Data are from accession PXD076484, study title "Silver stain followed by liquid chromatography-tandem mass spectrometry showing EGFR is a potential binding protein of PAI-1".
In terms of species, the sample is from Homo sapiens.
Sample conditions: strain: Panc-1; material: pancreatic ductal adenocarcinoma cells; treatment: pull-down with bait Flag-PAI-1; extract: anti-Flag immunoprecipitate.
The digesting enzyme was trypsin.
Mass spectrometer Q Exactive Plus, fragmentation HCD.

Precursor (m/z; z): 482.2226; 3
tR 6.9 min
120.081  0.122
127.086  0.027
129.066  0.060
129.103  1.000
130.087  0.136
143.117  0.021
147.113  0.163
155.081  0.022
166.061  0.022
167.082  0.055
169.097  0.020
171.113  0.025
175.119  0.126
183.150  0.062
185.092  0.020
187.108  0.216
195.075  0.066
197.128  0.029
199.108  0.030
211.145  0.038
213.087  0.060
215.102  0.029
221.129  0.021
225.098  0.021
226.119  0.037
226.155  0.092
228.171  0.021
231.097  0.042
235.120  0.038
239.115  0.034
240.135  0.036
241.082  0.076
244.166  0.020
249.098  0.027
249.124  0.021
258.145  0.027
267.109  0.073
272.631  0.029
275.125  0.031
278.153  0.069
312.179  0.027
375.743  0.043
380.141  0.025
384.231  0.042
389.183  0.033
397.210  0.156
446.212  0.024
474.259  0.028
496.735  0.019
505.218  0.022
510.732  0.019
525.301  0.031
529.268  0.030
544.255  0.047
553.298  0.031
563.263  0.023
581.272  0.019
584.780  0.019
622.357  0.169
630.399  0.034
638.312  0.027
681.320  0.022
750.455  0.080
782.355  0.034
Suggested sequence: EEEFKTHHEMK
P(correct): 0.99
PTMs: none | Chemical formula: C62H93N17O21S | Calculated mass: 1443.6453 Da | Error: +0.5 ppm | Matched intensity: 46% | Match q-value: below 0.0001 | Protein: Bcl-2-associated transcription factor 1 (BCLAF1, Q9NYF8) | Taxon: Homo sapiens | Neutral mass: 1443.646 Da
Fragment assignments: 147.113: y1, 278.153: y2, 544.255: y4, 272.631: y4++, 681.320: y5, 782.355: y6, 529.268: y8++, 129.103: y1-H2O, 130.087: y1-NH3, 389.183: y3-H2O, 584.780: y9-H2O++, 241.082: b2-H2O, 510.732: b8-H2O++, 231.097: a2, 505.218: int(THHE), 120.081: immonium F